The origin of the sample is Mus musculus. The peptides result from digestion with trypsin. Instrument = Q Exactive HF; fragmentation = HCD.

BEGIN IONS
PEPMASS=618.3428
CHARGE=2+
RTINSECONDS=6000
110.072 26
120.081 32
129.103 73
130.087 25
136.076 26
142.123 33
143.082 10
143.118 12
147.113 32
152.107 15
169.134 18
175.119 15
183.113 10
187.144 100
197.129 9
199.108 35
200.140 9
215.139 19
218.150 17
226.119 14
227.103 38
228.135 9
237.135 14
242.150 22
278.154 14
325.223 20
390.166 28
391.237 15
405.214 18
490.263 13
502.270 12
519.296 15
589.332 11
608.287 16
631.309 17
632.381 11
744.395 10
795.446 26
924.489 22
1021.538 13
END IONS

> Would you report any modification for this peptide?
No modification to report.

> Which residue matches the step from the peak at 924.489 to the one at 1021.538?
It works out to 97.049, which fits proline (P) (residue mass 97.053).

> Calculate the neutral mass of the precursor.
(m/z − 1.00728) × 2 = 1234.671 Da.

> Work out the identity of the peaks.
y1-18	129.103
y1-17	130.087
immonium Y	136.076
y1	147.113
a2	187.144
b2-18	197.129
b2	215.139
y2	278.154
int. PEY	390.166
y3	391.237
int. YLQ	405.214
y4-17	502.270
y4	519.296
int. PEYLQ	631.309
y5	632.381
int. PEYLQL	744.395
y6	795.446
y7	924.489
y8	1021.538

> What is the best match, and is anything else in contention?
LTPEYLQLMK, probability 99%

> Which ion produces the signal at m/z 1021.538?
m/z 1021.538 corresponds to y8, i.e. the last 8 residues (PEYLQLMK), charge 1+.